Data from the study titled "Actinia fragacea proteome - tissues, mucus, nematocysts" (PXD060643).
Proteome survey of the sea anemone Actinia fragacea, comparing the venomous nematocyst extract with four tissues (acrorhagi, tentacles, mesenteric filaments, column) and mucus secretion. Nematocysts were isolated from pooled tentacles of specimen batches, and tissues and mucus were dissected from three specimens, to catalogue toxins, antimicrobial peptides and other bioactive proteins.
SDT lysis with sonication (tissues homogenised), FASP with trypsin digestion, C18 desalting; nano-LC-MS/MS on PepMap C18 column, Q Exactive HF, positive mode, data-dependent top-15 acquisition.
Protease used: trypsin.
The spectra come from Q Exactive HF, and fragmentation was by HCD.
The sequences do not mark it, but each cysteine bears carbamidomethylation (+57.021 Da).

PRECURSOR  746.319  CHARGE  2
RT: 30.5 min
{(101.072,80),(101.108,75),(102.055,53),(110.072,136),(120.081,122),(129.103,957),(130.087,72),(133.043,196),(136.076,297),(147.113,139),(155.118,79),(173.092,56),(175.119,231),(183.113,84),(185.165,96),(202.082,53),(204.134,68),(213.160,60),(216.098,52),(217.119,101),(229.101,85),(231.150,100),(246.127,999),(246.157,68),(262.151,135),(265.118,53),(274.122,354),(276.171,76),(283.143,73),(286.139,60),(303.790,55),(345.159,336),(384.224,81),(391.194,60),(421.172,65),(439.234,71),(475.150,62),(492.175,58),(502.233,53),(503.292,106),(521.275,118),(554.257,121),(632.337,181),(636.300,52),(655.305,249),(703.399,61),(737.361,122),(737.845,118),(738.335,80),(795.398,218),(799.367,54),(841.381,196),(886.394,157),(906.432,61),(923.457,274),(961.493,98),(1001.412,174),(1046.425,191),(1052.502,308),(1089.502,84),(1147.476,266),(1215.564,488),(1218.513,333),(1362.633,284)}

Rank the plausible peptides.
CLATCSYDCTIK
Match probability: 99%

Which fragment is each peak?
  147.113 y1
  521.275 y4
  636.300 y5
  799.367 y6
  886.394 y7
  1046.425 y8
  1147.476 y9
  1218.513 y10
  274.122 b2
  345.159 b3
  129.103 y1-H2O
  130.087 y1-NH3
  133.043 a1
  246.127 a2
  101.108 immonium K
  136.076 immonium Y

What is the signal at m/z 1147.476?
The peak at m/z 1147.476 belongs to y9, i.e. the last 9 residues (TCSYDCTIK), charge 1+.

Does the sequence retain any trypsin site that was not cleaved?
No missed cleavages.

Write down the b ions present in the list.
b2 and b3.

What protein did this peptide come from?
Coronin (LOC116296072, A0A6P8HU16, Actinia tenebrosa), residues 96 to 107.